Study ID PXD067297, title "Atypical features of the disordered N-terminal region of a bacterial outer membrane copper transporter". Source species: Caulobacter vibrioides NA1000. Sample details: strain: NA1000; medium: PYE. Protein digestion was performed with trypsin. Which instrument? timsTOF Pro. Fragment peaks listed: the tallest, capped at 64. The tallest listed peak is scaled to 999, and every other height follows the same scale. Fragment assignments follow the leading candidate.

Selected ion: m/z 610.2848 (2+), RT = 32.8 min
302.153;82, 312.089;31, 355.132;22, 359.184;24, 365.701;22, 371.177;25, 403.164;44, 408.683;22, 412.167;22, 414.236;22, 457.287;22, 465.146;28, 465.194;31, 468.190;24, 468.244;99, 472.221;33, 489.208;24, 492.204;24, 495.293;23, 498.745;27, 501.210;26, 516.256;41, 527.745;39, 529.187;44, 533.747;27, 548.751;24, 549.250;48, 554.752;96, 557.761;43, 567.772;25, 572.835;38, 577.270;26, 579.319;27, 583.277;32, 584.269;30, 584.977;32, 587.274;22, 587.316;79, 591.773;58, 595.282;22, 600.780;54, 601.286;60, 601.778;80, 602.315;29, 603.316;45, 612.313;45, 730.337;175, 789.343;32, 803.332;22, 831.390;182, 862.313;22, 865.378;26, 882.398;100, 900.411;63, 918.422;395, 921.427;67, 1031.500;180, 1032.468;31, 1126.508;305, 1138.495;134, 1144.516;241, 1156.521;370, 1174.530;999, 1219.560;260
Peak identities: 468.244 (y4), 583.277 (y5 +D), 730.337 (y6 +F), 831.390 (y7 +T), 918.422 (y8 +S), 1031.500 (y9 +L), 516.256 (y9^2), 302.153 (b3 +GML), 900.411 (y8-18), 371.177 (b4-18), 472.221 (b5-18), 601.286 (prec-18^2), 601.778 (prec-17^2), 1219.560 (prec)
Proposed peptide: GMLSTFDSAYK - secure, 99%
Precursor mass error: -3.3 ppm; Share of listed intensity explained: 32%; Cleavages seen: 6 of 10; Protein: Flagellar hook-associated protein FlgL (flgL, A0A0H3C873); Location: 221-231; Taxon: Caulobacter vibrioides